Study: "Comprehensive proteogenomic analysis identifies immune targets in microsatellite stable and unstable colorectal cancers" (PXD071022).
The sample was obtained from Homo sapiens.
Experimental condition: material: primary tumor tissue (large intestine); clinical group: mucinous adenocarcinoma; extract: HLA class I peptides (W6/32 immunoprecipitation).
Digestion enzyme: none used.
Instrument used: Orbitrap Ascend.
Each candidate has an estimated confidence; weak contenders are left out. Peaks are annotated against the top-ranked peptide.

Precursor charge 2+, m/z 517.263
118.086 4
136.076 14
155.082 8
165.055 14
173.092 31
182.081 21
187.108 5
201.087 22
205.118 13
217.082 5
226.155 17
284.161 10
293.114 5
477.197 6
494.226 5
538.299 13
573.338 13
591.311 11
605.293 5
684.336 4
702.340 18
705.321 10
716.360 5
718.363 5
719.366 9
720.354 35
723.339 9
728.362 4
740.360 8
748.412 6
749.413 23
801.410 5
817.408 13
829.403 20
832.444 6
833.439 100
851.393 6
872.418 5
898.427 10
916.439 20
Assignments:
mz,ion
833.44,y7
720.35,y6
173.09,a2
201.09,b2
829.40,b7
916.44,b8
702.34,y6-H2O
205.12,y2
591.31,y5
898.43,b8-H2O
801.41,a7
187.11,y2-H2O
118.09,y1
728.36,b6
Hits:
  AEIERETSV, confident, 99%
PTMs: none; Theoretical neutral mass: 1032.5088 Da; Intensity explained: 55%; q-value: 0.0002; Protein match: LIM domain only protein 7 (LMO7, Q8WWI1); Residues: 1381-1389; Taxon: Homo sapiens; Measured neutral mass: 1032.511 Da; Stretches of unproven order: A1-E2, R5-E6